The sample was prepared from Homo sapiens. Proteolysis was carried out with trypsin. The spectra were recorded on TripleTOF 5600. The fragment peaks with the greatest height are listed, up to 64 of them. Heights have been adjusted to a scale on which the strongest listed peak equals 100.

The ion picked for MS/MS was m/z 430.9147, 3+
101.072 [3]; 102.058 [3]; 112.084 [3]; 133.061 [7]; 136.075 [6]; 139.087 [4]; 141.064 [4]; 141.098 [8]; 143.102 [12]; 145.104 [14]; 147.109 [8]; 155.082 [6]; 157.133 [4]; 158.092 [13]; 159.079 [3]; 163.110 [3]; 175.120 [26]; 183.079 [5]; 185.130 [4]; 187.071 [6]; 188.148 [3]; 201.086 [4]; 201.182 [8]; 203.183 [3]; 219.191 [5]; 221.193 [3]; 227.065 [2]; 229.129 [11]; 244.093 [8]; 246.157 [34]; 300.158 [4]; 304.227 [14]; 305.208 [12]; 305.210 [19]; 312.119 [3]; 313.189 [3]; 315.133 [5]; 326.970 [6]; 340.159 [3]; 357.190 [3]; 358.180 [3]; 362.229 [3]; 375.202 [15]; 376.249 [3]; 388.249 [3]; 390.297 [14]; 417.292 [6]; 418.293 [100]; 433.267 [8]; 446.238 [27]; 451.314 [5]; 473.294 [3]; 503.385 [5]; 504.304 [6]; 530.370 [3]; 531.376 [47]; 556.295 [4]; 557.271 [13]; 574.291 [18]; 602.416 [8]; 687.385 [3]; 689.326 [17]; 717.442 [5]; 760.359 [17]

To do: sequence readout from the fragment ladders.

The 3+ precursor at m/z 430.9147 corresponds to a neutral mass of 1289.722 Da.

y series, C-terminal end first, starting from the mass of water plus a proton (19.018):
y1 175.120: +156.102 = R
y2 246.157: +71.037 = A
y3 375.202: +129.045 = E
y4 446.238: +71.036 = A
y5 574.291: +128.053 = Q
y6 689.326: +115.035 = D
y7 760.359: +71.033 = A
What remains between the final y ion and the whole peptide (MH+)? 530.37 = a mass that would fit L/I + L/I, after taking off the terminal +304.21

For the b series, read from the N-terminus and start from a proton (1.007):
b1 418.293: +417.286 = L/I with the terminal +304.21
b2 531.376: +113.083 = L/I
b3 602.416: +71.040 = A
b4 717.442: +115.026 = D

The matching sequence is (itraq8)-LLADQAEAR, which has a calculated mass of 1289.725 Da. These steps cannot tell L from I.

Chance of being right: 99%
Fragment assignments: 418.293: b1 | 531.376: b2 | 246.157: y2 | 446.238: y4 | 175.120: y1 | 305.210: cleaved tag | 574.291: y5 | 689.326: y6 | 760.359: y7 | 375.202: y3 | 390.297: a1 | 557.271: y5-NH3 | 158.092: y1-NH3 | 229.129: y2-NH3 | 244.093: int DQ | 602.416: b3 | 187.071: int AD | 717.442: b4 | 183.079: int AE-H2O | 315.133: int ADQ | 503.385: a2 | 300.158: int LAD | 556.295: y5-H2O | 157.133: int LA-CO | 201.086: int AE | 185.130: int LA | 101.072: immonium Q | 357.190: y3-H2O